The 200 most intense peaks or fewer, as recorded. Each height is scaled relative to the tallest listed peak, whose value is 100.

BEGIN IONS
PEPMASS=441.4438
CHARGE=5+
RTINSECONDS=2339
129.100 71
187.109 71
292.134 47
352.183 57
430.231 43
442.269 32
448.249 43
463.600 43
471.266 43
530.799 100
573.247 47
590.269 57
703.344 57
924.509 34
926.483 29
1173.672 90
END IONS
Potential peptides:
#1 M[Oxidation]NKAELIDVLTQKLGSDRR (0.60)
#2 anything else (0.40)
Observed mass: 2202.183 Da
Fragment matches: {"442.27": "internal KAEL", "471.27": "y(8)-18^2", "530.80": "y(9)^2", "590.27": "b(5)", "703.34": "b(6)", "1173.67": "y(10)"}

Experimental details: The sample was digested using trypsin. Instrument: TripleTOF 5600.